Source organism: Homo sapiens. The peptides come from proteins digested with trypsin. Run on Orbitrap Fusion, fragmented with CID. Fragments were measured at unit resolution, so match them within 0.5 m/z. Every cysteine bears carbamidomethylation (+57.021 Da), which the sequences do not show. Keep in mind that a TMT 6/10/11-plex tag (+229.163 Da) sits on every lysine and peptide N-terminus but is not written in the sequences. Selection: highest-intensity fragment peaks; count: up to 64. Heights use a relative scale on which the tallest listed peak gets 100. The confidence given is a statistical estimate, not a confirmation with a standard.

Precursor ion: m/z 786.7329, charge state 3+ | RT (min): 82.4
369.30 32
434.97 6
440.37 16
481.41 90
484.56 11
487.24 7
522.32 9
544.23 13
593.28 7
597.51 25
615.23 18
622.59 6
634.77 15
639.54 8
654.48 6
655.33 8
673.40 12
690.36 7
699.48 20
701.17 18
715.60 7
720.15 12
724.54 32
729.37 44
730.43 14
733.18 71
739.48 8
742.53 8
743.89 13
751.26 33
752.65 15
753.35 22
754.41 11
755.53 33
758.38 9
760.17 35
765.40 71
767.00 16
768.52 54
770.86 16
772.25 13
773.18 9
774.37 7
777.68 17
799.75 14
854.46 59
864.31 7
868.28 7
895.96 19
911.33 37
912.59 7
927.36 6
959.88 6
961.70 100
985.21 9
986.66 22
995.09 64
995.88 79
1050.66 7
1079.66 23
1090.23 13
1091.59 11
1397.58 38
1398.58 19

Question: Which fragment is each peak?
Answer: 369.30: y3 +PPR, 440.37: y4 +A, 639.54: y6 +AQ, 864.31: y8 +PQ, 961.70: y9 +P, 481.41: y9++, 724.54: y13++, 753.35: y14++ +G, 597.51: b4, 854.46: b6 +WA, 911.33: b7 +G, 634.77: b10++ +PME, 1397.58: b11 +E, 699.48: b11++, 895.96: b15++, 959.88: b16++ +Q, 995.88: b17++ +A, 715.60: y13-H2O++, 743.89: y14-H2O++, 765.40: b5-H2O, 690.36: b11-H2O++, 986.66: b17-H2O++, 1398.58: b11 13C

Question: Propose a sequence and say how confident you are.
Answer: APQAWAGPMEEPPQAQAPPR (99%)

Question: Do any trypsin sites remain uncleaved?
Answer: No site was missed.

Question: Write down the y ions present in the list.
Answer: y3, y4, y6, y8, y9, y13 and y14.

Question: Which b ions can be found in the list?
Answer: b4, b6, b7, b10, b11, b15, b16 and b17.

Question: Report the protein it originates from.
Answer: Drebrin (DBN1, Q16643), residues 393 to 412.